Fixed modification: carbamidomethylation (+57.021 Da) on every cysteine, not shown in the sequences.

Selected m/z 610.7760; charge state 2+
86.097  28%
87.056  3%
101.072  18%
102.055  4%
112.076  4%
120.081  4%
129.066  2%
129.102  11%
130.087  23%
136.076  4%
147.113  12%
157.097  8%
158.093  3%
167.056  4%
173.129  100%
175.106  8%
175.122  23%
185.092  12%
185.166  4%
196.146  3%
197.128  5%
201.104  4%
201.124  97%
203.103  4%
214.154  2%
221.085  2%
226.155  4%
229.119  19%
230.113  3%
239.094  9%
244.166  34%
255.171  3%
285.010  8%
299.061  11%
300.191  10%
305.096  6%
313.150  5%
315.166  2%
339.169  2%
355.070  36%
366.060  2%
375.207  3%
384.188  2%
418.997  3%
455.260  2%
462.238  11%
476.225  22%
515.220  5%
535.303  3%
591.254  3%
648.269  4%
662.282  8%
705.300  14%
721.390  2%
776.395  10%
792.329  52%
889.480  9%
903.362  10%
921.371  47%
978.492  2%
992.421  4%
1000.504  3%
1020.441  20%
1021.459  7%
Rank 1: SLVESGGDWDR
Match confidence: 90%
Lower-ranked matches: n/a
Mods: none
Elemental formula: C51H77N15O20
Calculated monoisotopic mass: 1219.5469 Da
Intensity explained: 57%
Protein match: PCI domain-containing protein (SMACR_06143, A0A8S8ZEF2)
Organism: Sordaria macrospora
Observed mass: 1219.537 Da
Ions assigned: 86.097 (immonium L/I); 102.055 (immonium E); 158.093 (y1-NH3); 173.129 (a2); 175.122 (y1); 201.124 (b2); 229.119 (internal VE); 300.191 (b3); 476.225 (y3); 591.254 (y4); 648.269 (y5); 705.300 (y6); 792.329 (y7); 903.362 (y8-H2O); 921.371 (y8); 1020.441 (y9)

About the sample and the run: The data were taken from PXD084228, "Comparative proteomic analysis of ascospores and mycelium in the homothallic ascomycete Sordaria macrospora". The sample originates from Sordaria macrospora. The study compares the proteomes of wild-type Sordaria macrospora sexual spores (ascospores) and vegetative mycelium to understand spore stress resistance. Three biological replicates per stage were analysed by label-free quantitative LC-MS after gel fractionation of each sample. The sample: genotype: wild type; medium: SWG medium. enzyme=trypsin. The fragmentation method was HCD, and the measurements were made on Q Exactive HF.